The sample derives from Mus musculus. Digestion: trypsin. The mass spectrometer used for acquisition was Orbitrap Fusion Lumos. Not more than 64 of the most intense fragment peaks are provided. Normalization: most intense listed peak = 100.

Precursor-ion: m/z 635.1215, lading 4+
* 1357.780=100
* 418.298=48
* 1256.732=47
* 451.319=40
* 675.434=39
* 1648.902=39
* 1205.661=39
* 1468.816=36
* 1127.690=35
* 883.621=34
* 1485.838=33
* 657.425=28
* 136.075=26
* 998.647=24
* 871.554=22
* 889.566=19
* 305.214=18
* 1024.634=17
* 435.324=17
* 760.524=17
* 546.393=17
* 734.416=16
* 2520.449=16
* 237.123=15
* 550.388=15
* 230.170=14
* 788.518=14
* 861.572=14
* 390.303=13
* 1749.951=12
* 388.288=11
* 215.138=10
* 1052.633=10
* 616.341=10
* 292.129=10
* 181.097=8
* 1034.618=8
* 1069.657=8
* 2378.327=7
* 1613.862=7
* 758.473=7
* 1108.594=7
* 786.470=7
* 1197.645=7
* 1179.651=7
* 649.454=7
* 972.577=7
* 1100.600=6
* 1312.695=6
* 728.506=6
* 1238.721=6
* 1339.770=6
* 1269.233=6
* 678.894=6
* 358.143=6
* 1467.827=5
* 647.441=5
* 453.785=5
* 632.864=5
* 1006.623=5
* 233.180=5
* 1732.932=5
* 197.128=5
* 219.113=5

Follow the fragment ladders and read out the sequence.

At charge 4+, a precursor m/z of 635.1215 gives a neutral mass of 2536.457 Da.

We read the y series from the C-terminus, starting from water plus a proton (19.018):
y1 451.319: +432.301 = K(+304.21)
y2 883.621: +432.302 = K(+304.21)
y3 998.647: +115.026 = D
y4 1127.690: +129.043 = E
y5 1256.732: +129.042 = E
y6 1357.780: +101.048 = T
y7 1485.838: +128.058 = Q
y8 1648.902: +163.064 = Y
y9 1749.951: +101.049 = T
MH+ minus the last y ion: 787.51 = an unassigned stretch

b ladder, read from the N-terminal end, beginning with a proton (1.007):
b2 546.393: +545.386 = possibly K(+304.21) + L/I (order not shown)
b3 675.434: +129.041 = E
b4 788.518: +113.084 = L/I
b5 889.566: +101.048 = T
b6 1052.633: +163.067 = Y

So far the sequence reads <545.386>ELTYQTEEDK(tmtpro)K(tmtpro), with masses in place of the unread parts. Each L may be isoleucine.

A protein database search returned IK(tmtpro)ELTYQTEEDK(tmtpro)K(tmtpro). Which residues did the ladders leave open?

545.386 Da is IK(tmtpro), whose residues add up to 545.386.
The whole peptide comes to 2536.457 Da, against 2536.457 measured.

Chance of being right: 0.99
Explained peaks: 136.075 -> Y immonium | 197.128 -> int. LT-H2O | 215.138 -> int. LT | 292.129 -> int. YQ | 305.214 -> tag ion | 451.319 -> y1 | 546.393 -> b2 | 632.864 -> b8-NH3++ | 647.441 -> a3 | 657.425 -> b3-H2O | 675.434 -> b3 | 734.416 -> y7-H2O++ | 760.524 -> a4 | 788.518 -> b4 | 861.572 -> a5 | 871.554 -> b5-H2O | 883.621 -> y2 | 889.566 -> b5 | 998.647 -> y3 | 1024.634 -> a6 | 1034.618 -> b6-H2O | 1052.633 -> b6 | 1127.690 -> y4 | 1238.721 -> y5-H2O | 1256.732 -> y5 | 1269.233 -> p++ | 1339.770 -> y6-H2O | 1357.780 -> y6 | 1467.827 -> y7-H2O | 1468.816 -> y7-NH3 | 1485.838 -> y7 | 1648.902 -> y8 | 1732.932 -> y9-NH3 | 1749.951 -> y9